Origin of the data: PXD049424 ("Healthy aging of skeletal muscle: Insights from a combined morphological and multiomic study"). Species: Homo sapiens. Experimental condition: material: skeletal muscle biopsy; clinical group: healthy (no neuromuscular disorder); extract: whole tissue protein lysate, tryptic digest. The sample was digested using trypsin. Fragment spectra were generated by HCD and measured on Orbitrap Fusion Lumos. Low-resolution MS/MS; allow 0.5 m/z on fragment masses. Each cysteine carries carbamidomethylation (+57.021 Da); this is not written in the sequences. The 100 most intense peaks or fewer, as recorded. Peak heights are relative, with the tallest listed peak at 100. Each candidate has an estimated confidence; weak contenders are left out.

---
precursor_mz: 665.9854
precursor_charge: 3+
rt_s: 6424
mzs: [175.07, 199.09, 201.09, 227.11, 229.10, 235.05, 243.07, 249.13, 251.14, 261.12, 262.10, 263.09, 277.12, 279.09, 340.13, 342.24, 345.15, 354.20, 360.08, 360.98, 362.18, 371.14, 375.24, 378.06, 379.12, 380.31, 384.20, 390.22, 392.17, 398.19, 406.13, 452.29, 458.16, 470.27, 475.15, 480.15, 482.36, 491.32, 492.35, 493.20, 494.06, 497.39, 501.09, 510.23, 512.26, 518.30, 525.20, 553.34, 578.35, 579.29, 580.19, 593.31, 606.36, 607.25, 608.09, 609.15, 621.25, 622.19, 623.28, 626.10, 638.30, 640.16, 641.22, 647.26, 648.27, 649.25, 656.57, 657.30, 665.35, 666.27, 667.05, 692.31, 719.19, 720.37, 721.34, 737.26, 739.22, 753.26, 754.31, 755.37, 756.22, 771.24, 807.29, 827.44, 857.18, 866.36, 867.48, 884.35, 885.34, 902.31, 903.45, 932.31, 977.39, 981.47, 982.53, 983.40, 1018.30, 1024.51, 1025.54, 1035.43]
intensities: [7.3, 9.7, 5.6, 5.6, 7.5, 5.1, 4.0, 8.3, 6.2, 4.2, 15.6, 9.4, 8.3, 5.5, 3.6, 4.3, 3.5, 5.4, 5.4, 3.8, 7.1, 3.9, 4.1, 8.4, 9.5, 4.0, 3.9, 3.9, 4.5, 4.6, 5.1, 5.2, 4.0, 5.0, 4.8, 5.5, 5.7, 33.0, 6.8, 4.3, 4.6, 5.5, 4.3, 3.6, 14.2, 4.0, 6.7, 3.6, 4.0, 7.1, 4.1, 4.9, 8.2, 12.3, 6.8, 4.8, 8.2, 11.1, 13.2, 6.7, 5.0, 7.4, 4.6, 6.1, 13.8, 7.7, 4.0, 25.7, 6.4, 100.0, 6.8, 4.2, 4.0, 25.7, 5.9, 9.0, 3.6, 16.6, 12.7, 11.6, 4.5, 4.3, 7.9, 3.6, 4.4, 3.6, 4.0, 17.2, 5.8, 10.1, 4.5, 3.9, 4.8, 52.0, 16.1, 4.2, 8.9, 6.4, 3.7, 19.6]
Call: MMDFETFLPMLQHISK(fo)
Estimated confidence: 80%
Lower-ranked matches: MMDFETFLPMLQHIS(fo)K (10%)
Too few site-determining ions to place the modification firmly.
Protein match: Myosin light chain 3 (MYL3, P08590)
Position in protein: 108-123
Organism: Homo sapiens
Observed mass: 1994.934 Da
Fragment annotation (first sequence): y1 175.07; a2 235.05; y2 262.10; b3-H2O 360.08; y3 375.24; b3 378.06; y8(2+) 491.32; y4 512.26; b4 525.20; y10(2+) 621.25; y5-NH3 623.28; y5 640.16; b6-H2O 737.26; y6 753.26; y7-H2O 866.36; y7 884.35; y7 iso1 885.34; b7 902.31; b7 iso1 903.45; y8 981.47; y8 iso1 982.53